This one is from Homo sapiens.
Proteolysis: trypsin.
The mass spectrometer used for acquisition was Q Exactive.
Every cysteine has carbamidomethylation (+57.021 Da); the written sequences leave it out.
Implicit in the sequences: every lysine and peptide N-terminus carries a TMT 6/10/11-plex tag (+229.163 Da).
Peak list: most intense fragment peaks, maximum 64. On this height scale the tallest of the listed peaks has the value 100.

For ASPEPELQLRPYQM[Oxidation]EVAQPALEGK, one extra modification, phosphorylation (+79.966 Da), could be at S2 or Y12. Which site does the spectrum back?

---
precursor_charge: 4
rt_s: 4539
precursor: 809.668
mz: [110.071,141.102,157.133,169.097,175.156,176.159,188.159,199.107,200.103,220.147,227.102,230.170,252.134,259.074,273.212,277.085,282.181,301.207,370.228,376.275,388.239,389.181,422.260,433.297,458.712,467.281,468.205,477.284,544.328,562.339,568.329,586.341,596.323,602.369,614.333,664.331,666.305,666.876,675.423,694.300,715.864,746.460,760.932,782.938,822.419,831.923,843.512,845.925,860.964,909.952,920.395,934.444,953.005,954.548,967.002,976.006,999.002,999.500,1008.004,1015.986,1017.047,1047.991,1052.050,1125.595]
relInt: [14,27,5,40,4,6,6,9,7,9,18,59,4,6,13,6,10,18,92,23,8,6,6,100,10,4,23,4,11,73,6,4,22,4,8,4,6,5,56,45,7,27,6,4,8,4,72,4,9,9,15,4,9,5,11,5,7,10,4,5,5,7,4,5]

b2 at 468.205, b4 at 694.300 and b6 at 920.395 will fit S2 but will not fit Y12. So it is S2: AS[Phospho]PEPELQLRPYQM[Oxidation]EVAQPALEGK.

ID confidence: near certain, 99%
Peaks accounted for: 376.275 [y1] | 433.297 [y2] | 562.339 [y3] | 675.423 [y4] | 746.460 [y5] | 843.512 [y6] | 422.260 [y6++] | 301.207 [b1] | 468.205 [b2] | 694.300 [b4] | 920.395 [b6] | 715.864 [b10++] | 845.925 [b12++] | 909.952 [b13++] | 1047.991 [b15++] | 544.328 [y3-H2O] | 954.548 [y7-NH3] | 477.284 [y7-H2O++] | 370.228 [b2-H3PO4] | 467.281 [b3-H3PO4] | 596.323 [b4-H3PO4] | 822.419 [b6-H3PO4] | 666.876 [b10-H3PO4++] | 860.964 [b13-H3PO4++] | 999.002 [b15-H3PO4++] | 273.212 [a1] | 666.305 [a4] | 141.102 [int PA-CO] | 169.097 [int PA] | 199.107 [int PE-CO] | 200.103 [int AQ] | 227.102 [int PE] | 259.074 [int M[Oxidation]E-H2O] | 277.085 [int M[Oxidation]E] | 282.181 [int PAL] | 389.181 [int PYQ] | 230.170 [whole tag] | 999.500 [b15-H3PO4++ 13C]